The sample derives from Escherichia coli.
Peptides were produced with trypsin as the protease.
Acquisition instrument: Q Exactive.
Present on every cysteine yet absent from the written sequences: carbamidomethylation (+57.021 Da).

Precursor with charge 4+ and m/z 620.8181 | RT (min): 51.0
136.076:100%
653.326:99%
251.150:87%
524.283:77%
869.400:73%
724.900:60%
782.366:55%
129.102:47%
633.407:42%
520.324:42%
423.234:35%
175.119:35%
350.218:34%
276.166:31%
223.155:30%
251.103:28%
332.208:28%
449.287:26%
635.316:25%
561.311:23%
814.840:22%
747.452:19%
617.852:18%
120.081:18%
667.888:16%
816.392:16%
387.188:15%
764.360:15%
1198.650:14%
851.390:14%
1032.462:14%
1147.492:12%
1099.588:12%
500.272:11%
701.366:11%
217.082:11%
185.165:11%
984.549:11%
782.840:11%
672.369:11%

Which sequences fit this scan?
* HLVVAINKMDLVDYSEETFTR 0.99

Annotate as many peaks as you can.
120.08 Imm-F, 136.08 Imm-Y, 175.12 y_1, 217.08 internal SE, 223.16 a_2, 251.10 internal YS, 251.15 b_2, 276.17 y_2, 332.21 b_3-H2O, 350.22 b_3, 423.23 y_3, 449.29 b_4, 520.32 b_5, 524.28 y_4, 561.31 b_10^2, 617.85 b_11^2, 633.41 b_6, 635.32 y_5-H2O, 653.33 y_5, 724.90 b_13^2, 747.45 b_7, 764.36 y_6-H2O, 782.37 y_6, 851.39 y_7-H2O, 869.40 y_7, 1032.46 y_8, 1147.49 y_9

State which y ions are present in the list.
y1, y2, y3, y4, y5, y6, y7, y8 and y9.